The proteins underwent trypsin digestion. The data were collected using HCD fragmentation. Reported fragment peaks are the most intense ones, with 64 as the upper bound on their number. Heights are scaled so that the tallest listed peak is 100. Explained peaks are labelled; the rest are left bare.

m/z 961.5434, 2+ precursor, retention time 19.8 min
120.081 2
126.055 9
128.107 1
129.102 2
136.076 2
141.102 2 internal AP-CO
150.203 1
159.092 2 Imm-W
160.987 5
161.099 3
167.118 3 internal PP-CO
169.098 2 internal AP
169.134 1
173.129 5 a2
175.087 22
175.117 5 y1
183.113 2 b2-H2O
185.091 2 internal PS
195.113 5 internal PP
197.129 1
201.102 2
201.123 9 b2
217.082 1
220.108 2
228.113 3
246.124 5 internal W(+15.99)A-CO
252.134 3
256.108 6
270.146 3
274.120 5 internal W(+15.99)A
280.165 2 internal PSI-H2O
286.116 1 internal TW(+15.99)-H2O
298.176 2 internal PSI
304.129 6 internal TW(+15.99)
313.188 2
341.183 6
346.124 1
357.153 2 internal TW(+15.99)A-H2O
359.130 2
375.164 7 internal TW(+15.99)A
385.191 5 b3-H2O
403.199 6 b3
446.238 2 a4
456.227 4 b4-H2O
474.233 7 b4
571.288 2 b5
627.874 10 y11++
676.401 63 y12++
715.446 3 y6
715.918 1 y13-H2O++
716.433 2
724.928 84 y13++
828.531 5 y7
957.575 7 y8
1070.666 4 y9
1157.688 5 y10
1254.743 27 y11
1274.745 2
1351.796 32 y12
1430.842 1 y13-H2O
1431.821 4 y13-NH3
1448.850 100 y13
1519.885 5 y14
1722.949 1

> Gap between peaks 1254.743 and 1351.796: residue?
Peak-to-peak difference 97.053; matches proline (P), residue mass 97.053.

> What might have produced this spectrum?
VTW(+15.99)APPPSIELTNLLVR (confidence 0.90)

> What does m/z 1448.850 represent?
That's y13 at m/z 1448.850, in other words the last 13 residues (PPPSIELTNLLVR), charge 1+.

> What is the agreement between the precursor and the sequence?
m/z calculated: 961.5409. Resulting error: +2.6 ppm.

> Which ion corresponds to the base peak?
What appears at m/z 1448.850 is y13, namely the last 13 residues (PPPSIELTNLLVR), charge 1+.